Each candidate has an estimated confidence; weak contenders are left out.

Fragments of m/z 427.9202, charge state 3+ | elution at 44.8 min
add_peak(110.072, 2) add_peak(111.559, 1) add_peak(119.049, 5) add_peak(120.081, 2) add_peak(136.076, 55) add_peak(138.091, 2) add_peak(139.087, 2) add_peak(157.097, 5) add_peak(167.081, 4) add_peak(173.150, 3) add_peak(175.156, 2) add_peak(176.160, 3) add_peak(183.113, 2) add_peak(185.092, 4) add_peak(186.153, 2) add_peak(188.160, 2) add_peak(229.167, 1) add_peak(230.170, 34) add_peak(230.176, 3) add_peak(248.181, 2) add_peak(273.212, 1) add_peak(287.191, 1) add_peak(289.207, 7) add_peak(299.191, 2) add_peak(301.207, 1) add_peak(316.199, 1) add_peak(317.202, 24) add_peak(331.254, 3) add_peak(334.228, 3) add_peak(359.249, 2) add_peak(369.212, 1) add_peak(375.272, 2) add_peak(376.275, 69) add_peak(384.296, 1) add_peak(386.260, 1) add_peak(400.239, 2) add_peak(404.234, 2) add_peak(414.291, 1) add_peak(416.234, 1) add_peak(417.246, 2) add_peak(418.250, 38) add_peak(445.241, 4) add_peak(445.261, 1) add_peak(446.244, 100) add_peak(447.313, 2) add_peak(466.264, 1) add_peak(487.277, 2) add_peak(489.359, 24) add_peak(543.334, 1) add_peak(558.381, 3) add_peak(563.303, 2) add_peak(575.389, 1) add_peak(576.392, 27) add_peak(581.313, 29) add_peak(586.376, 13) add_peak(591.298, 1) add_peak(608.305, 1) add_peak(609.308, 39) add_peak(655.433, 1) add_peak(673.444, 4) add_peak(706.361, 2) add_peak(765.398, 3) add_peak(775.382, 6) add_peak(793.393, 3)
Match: [TMT6plex]-SEYPSIK[TMT6plex] - confident
Modified residues: a TMT 6/10/11-plex tag on the N-terminus and a TMT 6/10/11-plex tag on K7; Calculated mass: 1280.7382 Da; Precursor mass error: +0.4 ppm; Measured neutral mass: 1280.739 Da; Order not fixed by the main ion series: none
Matched peaks:
mz,ion
136.076,Y immonium
157.097,int. PS-CO
167.081,int. PS-H2O
185.092,int. PS
230.170,cleaved tag
289.207,a1
317.202,b1
359.249,y1-NH3
376.275,y1
418.250,a2
446.244,b2
489.359,y2
558.381,y3-H2O
576.392,y3
581.313,a3
591.298,b3-H2O
609.308,b3
655.433,y4-H2O
673.444,y4
706.361,b4
765.398,a5
775.382,b5-H2O
793.393,b5

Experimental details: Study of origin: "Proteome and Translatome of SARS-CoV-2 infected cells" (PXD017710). The sample was sourced from Homo sapiens. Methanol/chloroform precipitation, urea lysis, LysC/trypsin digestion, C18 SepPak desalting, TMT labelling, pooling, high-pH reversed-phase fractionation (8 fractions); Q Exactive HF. Conditions of this sample: run type: fraction series; material: cells; fraction: 3. Enzyme: trypsin. For these measurements the instrument was Q Exactive HF and fragmentation was done by HCD.